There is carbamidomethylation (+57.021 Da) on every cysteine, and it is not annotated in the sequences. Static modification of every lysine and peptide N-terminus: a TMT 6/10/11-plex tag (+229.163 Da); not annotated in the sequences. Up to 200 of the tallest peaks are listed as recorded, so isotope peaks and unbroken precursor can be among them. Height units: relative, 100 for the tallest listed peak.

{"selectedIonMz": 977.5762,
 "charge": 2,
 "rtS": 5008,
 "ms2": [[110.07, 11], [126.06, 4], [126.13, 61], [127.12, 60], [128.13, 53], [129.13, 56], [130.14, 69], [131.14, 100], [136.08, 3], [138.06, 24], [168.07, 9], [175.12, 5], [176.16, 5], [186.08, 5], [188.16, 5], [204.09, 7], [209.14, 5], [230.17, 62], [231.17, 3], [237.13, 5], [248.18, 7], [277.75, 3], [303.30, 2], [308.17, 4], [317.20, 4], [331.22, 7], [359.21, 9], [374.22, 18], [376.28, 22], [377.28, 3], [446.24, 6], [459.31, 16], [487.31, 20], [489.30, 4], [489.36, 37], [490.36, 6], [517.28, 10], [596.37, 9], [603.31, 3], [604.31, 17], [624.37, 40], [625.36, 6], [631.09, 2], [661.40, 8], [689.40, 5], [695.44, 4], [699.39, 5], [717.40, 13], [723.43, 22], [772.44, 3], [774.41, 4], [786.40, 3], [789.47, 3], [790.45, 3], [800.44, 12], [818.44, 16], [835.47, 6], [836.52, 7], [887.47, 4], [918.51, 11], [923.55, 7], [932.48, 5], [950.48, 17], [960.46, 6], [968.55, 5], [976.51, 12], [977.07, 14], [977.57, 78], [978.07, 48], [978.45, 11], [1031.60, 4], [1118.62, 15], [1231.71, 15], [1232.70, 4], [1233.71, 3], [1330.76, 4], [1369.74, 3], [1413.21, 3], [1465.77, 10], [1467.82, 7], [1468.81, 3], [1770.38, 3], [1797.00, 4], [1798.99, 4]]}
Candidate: SGIHVLSIEQGDLK
Match probability: 99%
Modified residues: only the fixed ones | Calculated monoisotopic mass: 1953.1301 Da | Bond coverage: 12 of 13 | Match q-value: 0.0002 | Measured neutral mass: 1953.138 Da | Order not fixed by the main ion series: G11-D12
Peak assignments: 376.28 (y1), 489.36 (y2), 661.40 (y4), 789.47 (y5), 918.51 (y6), 1031.60 (y7), 1118.62 (y8), 1231.71 (y9), 1330.76 (y10), 317.20 (b1), 374.22 (b2), 487.31 (b3), 624.37 (b4), 723.43 (b5), 836.52 (b6), 923.55 (b7), 1465.77 (b12), 772.44 (y5-NH3), 459.31 (a3), 596.37 (a4), 695.44 (a5), 977.57 (prec++), 209.14 (internal HV-CO), 237.13 (internal HV), 308.17 (internal GIH), 110.07 (immonium H), 230.17 (intact tag), 126.13 (tag reporter), 127.12 (tag reporter), 128.13 (tag reporter), 129.13 (tag reporter), 130.14 (tag reporter), 131.14 (tag reporter), 231.17 (intact tag iso1), 377.28 (y1 iso1), 490.36 (y2 iso1), 978.07 (prec++ iso1)

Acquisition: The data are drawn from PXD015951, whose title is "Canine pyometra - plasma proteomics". The sample comes from Canis lupus familiaris. Sample conditions: material: blood plasma. Enzyme: trypsin. Measurements were performed with Q Exactive Plus as the instrument.